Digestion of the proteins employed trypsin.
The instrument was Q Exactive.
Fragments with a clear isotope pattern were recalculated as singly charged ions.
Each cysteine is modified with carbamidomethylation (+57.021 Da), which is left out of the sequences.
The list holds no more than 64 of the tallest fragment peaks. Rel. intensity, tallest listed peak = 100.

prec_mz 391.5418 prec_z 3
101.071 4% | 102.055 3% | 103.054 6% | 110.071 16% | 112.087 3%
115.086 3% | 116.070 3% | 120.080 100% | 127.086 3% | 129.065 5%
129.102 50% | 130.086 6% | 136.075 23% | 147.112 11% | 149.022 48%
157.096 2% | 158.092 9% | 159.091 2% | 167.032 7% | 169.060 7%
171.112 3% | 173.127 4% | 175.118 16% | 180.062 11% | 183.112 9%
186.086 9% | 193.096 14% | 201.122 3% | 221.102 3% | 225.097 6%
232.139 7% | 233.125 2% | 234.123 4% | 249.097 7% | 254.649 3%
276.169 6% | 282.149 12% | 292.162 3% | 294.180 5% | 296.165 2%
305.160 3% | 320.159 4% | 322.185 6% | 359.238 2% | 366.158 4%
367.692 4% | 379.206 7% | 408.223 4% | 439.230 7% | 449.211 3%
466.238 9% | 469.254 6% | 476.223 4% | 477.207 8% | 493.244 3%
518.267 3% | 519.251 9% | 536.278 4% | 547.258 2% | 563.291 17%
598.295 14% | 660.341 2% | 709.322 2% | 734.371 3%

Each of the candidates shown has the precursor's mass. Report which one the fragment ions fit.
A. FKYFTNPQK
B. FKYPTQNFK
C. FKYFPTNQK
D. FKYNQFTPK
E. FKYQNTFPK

Selected: B, FKYPTQNFK.

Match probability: 0.99
Ions assigned: 147.11 is y1 +K | 294.18 is y2 +F | 408.22 is y3 +N | 734.37 is y6 +PTQ | 367.69 is y6^2+ | 276.17 is b2 +FK | 439.23 is b3 +Y | 536.28 is b4 +P | 129.10 is y1-H2O | 130.09 is y1-NH3 | 518.27 is b4-H2O | 519.25 is b4-NH3 | 101.07 is imm. Q | 120.08 is imm. F | 136.08 is imm. Y